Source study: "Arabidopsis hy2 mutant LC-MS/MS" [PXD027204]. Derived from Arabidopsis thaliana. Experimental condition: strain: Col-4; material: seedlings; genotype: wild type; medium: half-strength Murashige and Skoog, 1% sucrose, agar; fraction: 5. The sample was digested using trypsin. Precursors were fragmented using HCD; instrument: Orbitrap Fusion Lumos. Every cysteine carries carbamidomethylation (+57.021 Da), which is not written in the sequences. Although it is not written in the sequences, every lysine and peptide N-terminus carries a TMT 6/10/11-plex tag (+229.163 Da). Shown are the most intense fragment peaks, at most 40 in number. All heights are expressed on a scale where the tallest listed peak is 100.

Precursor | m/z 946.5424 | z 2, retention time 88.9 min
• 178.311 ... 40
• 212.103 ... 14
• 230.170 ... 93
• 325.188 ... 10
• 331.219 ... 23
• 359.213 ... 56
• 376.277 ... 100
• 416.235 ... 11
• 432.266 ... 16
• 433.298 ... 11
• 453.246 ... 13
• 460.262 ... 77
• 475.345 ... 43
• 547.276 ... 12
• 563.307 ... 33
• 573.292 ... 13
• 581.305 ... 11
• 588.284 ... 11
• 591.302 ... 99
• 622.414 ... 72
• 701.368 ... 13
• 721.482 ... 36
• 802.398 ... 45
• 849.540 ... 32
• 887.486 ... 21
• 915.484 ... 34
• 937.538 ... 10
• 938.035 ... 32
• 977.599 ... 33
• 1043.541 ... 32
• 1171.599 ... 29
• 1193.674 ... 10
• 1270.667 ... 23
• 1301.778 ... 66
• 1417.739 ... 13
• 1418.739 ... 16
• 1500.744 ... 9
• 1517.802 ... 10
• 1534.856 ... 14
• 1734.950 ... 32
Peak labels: 376.277 = y1 +K | 475.345 = y2 +V | 622.414 = y3 +F | 721.482 = y4 +V | 849.540 = y5 +Q | 977.599 = y6 +Q | 1301.778 = y9 +PNI | 359.213 = b1 +E | 460.262 = b2 +T | 591.302 = b3 +M | 802.398 = b5 +PN | 915.484 = b6 +I | 1043.541 = b7 +Q | 1171.599 = b8 +Q | 1270.667 = b9 +V | 1417.739 = b10 +F | 573.292 = b3-H2O | 331.219 = a1 | 432.266 = a2 | 563.307 = a3 | 887.486 = a6 | 937.538 = parent-H2O++ | 938.035 = parent-NH3++ | 212.103 = int PN | 325.188 = int PNI | 453.246 = int PNIQ | 581.305 = int PNIQQ | 230.170 = tag ion | 1418.739 = b10 isotope
Potential peptides:
1. ETMPNIQQVFVK (0.99)
Mods: only the fixed ones | Calculated monoisotopic mass: 1891.0643 Da | Precursor mass error: +3.1 ppm | Bond coverage: 10 of 11 | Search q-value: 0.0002 | Stretches of unproven order: P4-N5